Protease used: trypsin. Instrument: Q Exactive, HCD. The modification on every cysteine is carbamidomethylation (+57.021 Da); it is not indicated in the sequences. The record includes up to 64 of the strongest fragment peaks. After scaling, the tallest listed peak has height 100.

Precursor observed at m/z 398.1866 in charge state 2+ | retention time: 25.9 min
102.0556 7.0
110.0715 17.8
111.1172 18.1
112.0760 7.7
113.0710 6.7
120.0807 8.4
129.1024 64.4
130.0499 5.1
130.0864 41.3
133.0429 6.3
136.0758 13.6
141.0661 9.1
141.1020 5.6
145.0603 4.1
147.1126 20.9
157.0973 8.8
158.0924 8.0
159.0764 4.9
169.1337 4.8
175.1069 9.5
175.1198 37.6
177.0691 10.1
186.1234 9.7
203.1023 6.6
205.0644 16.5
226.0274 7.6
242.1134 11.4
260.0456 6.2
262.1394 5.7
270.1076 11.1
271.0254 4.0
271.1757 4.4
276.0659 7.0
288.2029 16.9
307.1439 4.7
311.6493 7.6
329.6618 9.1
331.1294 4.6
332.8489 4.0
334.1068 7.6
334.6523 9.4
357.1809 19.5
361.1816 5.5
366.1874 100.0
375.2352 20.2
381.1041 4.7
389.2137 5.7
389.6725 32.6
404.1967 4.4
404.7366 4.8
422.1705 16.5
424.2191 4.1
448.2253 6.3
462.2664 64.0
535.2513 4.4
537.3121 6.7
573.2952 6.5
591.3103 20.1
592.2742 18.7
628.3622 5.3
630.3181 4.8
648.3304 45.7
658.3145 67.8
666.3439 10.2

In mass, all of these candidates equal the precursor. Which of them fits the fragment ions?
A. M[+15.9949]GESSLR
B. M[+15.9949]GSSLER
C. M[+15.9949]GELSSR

Choose A, M[+15.9949]GESSLR.

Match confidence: 99%
Ions assigned:
m/z 366.1874: precursor-CH4SO^2+
m/z 462.2664: y4
m/z 648.3304: y6
m/z 175.1198: y1
m/z 389.6725: precursor-NH3^2+
m/z 375.2352: y3
m/z 591.3103: y5
m/z 288.2029: y2
m/z 205.0644: b2
m/z 270.1076: b3-CH4SO
m/z 177.0691: a2
m/z 141.0661: b2-CH4SO
m/z 158.0924: y1-NH3
m/z 334.1068: b3
m/z 102.0556: immonium E
m/z 573.2952: y5-H2O
m/z 630.3181: y6-H2O
m/z 271.1757: y2-NH3